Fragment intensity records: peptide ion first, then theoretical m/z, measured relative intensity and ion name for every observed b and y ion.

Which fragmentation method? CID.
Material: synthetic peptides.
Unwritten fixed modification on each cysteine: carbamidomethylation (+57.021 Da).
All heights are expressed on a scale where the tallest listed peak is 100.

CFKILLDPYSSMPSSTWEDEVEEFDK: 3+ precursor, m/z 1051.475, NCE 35
308.106   1 b2+
334.150   1 y5++
383.685   1 y6++
388.230   1 b6++
409.208   3 y3+
436.201   3 b3+
448.206   1 y7++
494.270   3 b8++
538.251   9 y4+
549.285   4 b4+
570.241   2 y9++
575.802   4 b9++
619.318   7 b10++
662.369   11 b5+
662.834   11 b11++
663.280   11 y10++
667.293   13 y5+
713.804   3 y11++
728.354   19 b12++
757.320   4 y12++
766.362   8 y6+
775.453   16 b6+
776.881   7 b13++
800.836   3 y13++
820.397   6 b14++
849.362   100 y14++
890.480   29 b7+
895.404   10 y7+
914.883   17 y15++
987.533   17 b8+
1001.915   24 y17++
1007.476   33 b17++
1010.431   30 y8+
1129.511   4 b19++
1139.474   24 y9+
1150.597   9 b9+
1194.032   9 b20++
1237.629   10 b10+
1243.566   16 b21++
1246.028   9 y21++
1302.570   6 y22++
1308.088   8 b22++
1324.661   10 b11+
1325.553   31 y10+
1359.112   3 y23++
1423.160   5 y24++
1426.601   14 y11+
1446.143   10 b24++
1455.701   44 b12+
1496.694   3 y25++
1513.633   9 y12+
1552.754   2 b13+
1600.665   6 y13+
1639.786   2 b14+
1697.718   82 y14+
1726.818   1 b15+
1827.866   1 b16+
1828.758   1 y15+
1915.790   2 y16+

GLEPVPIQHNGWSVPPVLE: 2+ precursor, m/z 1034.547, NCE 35
300.155   1 b3+
360.213   1 y3+
397.208   1 b4+
457.266   3 y4+
486.269   1 b9++
496.277   2 b5+
554.318   100 y5+
593.329   1 b6+
617.814   1 y11++
653.387   3 y6+
664.841   1 b12++
706.413   1 b7+
708.357   1 b13++
738.386   1 y13++
740.419   2 y7+
757.891   1 b14++
786.912   4 y14++
806.418   2 b15++
834.472   2 b8+
836.446   1 y15++
854.944   1 b16++
884.973   8 y16++
926.498   1 y8+
949.494   2 y17++
961.020   7 b18++
971.531   2 b9+
983.520   1 y9+
1006.036   1 y18++
1085.574   1 b10+
1097.563   1 y10+
1142.595   1 b11+
1234.621   2 y11+
1328.675   4 b12+
1362.680   1 y12+
1415.707   3 b13+
1475.764   1 y13+
1514.775   84 b14+
1572.817   7 y14+
1611.828   1 b15+
1768.938   1 y16+
1807.949   1 b17+
1921.033   1 b18+

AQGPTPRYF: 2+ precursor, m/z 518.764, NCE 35
166.086   7 y1+
200.103   28 b2+
257.124   10 b3+
291.655   1 y4++
329.150   3 y2+
342.179   1 y5++
354.177   1 b4+
390.706   8 y6++
419.216   24 y7++
436.225   10 b8++
455.225   9 b5+
483.246   6 y8++
485.251   2 y3+
552.278   1 b6+
582.303   37 y4+
683.351   2 y5+
708.379   3 b7+
780.404   23 y6+
837.425   100 y7+
871.442   3 b8+
965.484   1 y8+

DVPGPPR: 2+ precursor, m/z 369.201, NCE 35
175.119   2 y1+
215.103   6 b2+
262.153   100 y5++
272.172   1 y2+
311.687   1 y6++
312.155   1 b3+
369.177   1 b4+
369.224   1 y3+
426.246   1 y4+
466.230   1 b5+
523.299   14 y5+
563.282   1 b6+

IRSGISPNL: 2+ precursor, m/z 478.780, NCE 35
132.102   1 y1+
246.145   3 y2+
270.192   7 b2+
307.685   1 b6++
343.198   60 y3+
356.211   7 b7++
357.224   2 b3+
413.233   100 b8++
422.238   4 y8++
430.230   41 y4+
527.330   42 b5+
543.314   1 y5+
600.335   1 y6+
614.362   70 b6+
687.367   10 y7+
711.415   1 b7+
825.458   19 b8+
843.468   2 y8+

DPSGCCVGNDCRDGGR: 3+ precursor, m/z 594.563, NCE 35
175.119   2 y1+
213.087   6 b2+
232.140   1 y2+
289.162   11 y3+
300.119   17 b3+
357.140   6 b4+
360.664   39 y6++
404.189   7 y4+
418.177   9 y7++
475.199   18 y8++
503.710   67 y9++
517.171   9 b5+
553.244   40 y10++
560.290   15 y5+
633.259   59 y11++
677.202   8 b6+
713.274   45 y12++
720.321   9 y6+
741.785   97 y13++
747.264   11 b13++
775.774   6 b14++
776.270   41 b7+
785.301   100 y14++
804.285   9 b15++
833.292   9 b8+
835.348   5 y7+
947.335   3 b9+
949.390   1 y8+
1006.412   1 y9+
1062.362   4 b10+
1265.511   1 y11+

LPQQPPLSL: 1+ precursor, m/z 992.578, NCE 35
332.218   1 y3+
339.203   1 b3+
429.271   4 y4+
467.261   7 b4+
526.324   100 y5+
564.314   3 b5+
654.382   4 y6+
661.367   2 b6+
774.451   11 b7+
782.441   4 y7+
861.483   13 b8+
879.493   9 y8+

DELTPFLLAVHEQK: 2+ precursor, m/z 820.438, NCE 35
245.077   3 b2+
275.171   1 y2+
358.161   7 b3+
404.214   3 y3+
459.209   13 b4+
469.277   1 y8++
541.273   13 y4+
542.811   2 y9++
556.261   1 b5+
591.338   34 y10++
618.835   1 b11++
640.341   9 y5+
641.861   19 y11++
683.356   1 b12++
698.403   11 y12++
703.330   2 b6+
711.378   19 y6+
747.385   1 b13++
762.925   9 y13++
824.462   3 y7+
929.498   5 b8+
937.547   9 y8+
1000.535   4 b9+
1084.615   3 y9+
1099.603   5 b10+
1181.668   100 y10+
1236.662   6 b11+
1282.715   8 y11+
1365.705   5 b12+
1395.799   1 y12+
1493.763   4 b13+

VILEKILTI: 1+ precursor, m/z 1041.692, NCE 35
326.244   2 b3+
455.286   11 b4+
583.381   15 b5+
587.413   5 y5+
696.465   74 b6+
716.455   3 y6+
809.549   100 b7+
829.539   4 y7+
910.597   93 b8+
942.623   1 y8+

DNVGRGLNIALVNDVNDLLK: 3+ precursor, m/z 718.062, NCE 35
230.077   1 b2+
260.197   5 y2+
300.148   1 b6++
329.146   3 b3+
351.213   1 y6++
356.690   1 b7++
373.281   4 y3+
386.167   1 b4+
408.727   1 y7++
413.712   1 b8++
465.748   3 y8++
470.254   14 b9++
488.308   15 y4+
505.773   50 b10++
515.282   11 y9++
542.268   3 b5+
562.315   59 b11++
571.824   16 y10++
599.290   3 b6+
602.351   27 y5+
607.343   5 y11++
611.849   100 b12++
663.885   2 y12++
668.870   22 b13++
701.419   24 y6+
712.374   2 b7+
726.384   5 b14++
775.918   17 b15++
777.448   6 y14++
805.959   1 y15++
816.446   27 y7+
826.417   6 b8+
832.939   14 b16++
884.010   1 y16++
890.453   7 b17++
912.521   5 y17++
930.489   97 y8+
939.501   15 b9+
946.995   32 b18++
962.055   2 y18++
1010.538   23 b10+
1019.076   1 y19++
1029.557   30 y9+
1123.622   18 b11+
1142.642   14 y10+
1213.679   4 y11+
1222.690   3 b12+
1326.763   1 y12+
1336.733   1 b13+
1550.828   1 b15+

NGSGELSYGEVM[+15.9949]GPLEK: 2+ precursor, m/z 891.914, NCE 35
276.155   4 y2+
316.125   1 b4+
389.239   1 y3+
445.168   5 b5+
459.734   1 y8++
486.292   15 y4+
488.244   1 y9++
543.314   40 y5+
558.252   6 b6+
569.776   1 y10++
613.292   1 y11++
645.284   6 b7+
690.349   44 y6+
734.355   2 y13++
762.866   7 y14++
789.417   29 y7+
806.382   10 y15++
808.347   13 b8+
834.893   13 y16++
865.369   16 b9+
918.460   16 y8+
975.482   100 y9+
994.411   9 b10+
1093.480   16 b11+
1138.545   56 y10+
1225.577   82 y11+
1240.515   23 b12+
1297.536   7 b13+
1338.661   36 y12+
1394.589   1 b14+
1467.704   2 y13+
1507.673   5 b15+
1524.725   5 y14+
1611.757   1 y15+
1636.716   9 b16+